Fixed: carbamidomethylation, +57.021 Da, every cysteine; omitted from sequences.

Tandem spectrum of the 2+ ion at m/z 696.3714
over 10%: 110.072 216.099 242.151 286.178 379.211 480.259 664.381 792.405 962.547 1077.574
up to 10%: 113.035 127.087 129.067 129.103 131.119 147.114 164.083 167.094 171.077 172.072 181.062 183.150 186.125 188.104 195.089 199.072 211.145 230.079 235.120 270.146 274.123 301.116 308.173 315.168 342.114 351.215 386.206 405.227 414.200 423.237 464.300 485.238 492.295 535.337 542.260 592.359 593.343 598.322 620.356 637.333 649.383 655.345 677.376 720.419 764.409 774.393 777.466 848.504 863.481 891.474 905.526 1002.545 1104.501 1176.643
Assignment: TNVN(deam)GGAIALGHPLG
Chance of being right: 0.99
Alternative assignments: none
Precursor error: +5.6 ppm; Protein match: 3-ketoacyl-CoA thiolase, mitochondrial (ACAA2, P42765); Protein positions: 341-355; Neutral mass: 1390.728 Da; Residues whose order the peaks leave open: T1-N2, P13-G15
Assigned peaks:
y3	286.178
y4	423.237
y5	480.259
y6	593.343
y7	664.381
y8	777.466
y9	848.504
y10	905.526
y11	962.547
y12	1077.574
y13	1176.643
b2	216.099
b3	315.168
y4-H2O	405.227
y14-NH3²⁺	637.333
b2-NH3	199.072
a2	188.104
internal GA	129.067
internal GH-CO	167.094
internal PL-CO	183.150
internal GH	195.089
internal PL	211.145
internal N(deam)GG	230.079
internal HP	235.120
internal GAI	242.151
internal N(deam)GGA	301.116
internal LGH	308.173
internal ALGH	379.211
Imm-H	110.072

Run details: Sample organism: Homo sapiens. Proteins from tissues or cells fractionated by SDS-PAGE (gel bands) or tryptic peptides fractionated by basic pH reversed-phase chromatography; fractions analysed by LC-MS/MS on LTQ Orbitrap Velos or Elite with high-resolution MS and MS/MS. Sample details: clinical group: histologically normal; time: adult; material: liver; extract: basic reversed-phase peptide fractionation; method: basic reversed-phase fractionation, LTQ Orbitrap Velos; fraction: 08. The experiment used HCD for fragmentation.